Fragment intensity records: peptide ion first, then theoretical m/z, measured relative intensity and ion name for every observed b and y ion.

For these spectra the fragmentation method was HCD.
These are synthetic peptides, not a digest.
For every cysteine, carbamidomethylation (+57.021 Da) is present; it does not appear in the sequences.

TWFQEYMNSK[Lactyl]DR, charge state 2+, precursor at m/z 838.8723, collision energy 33
1389.610 90.2 y10
1242.542 61.3 y9
1114.483 90.7 y8
985.441 95.1 y7
822.377 48.7 y6
691.337 31.5 y5
577.294 20.5 y4
563.261 2.8 b4
490.262 7.4 y3
435.203 9.7 b3
290.146 5.6 y2
288.134 100.0 b2
175.119 57.0 y1

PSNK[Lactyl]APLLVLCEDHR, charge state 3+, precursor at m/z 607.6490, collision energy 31
1105.662 1.3 b10
1041.515 0.2 y8
992.578 8.1 b9
928.431 0.3 y7
893.509 27.4 b8
862.443 0.1 y14^2+
829.362 1.2 y6
818.927 0.8 y13^2+
780.425 50.0 b7
697.871 5.8 b12^2+
667.341 8.7 b6
626.329 0.4 y10^2+
577.803 0.8 y9^2+
570.288 77.6 b5
556.247 18.4 y4
499.251 25.2 b4
496.792 1.2 b9^2+
447.258 9.7 b8^2+
427.205 6.7 y3
390.716 18.0 b7^2+
334.174 47.8 b6^2+
312.178 100.0 y2
285.648 11.0 b5^2+
278.627 0.4 y4^2+
250.129 4.3 b4^2+
214.106 3.0 y3^2+
185.092 8.4 b2
175.119 43.1 y1
156.593 1.8 y2^2+

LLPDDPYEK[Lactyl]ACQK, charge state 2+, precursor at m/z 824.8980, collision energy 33
439.255 11.7 b4
275.171 19.4 y2
227.175 41.0 b2
147.113 100.0 y1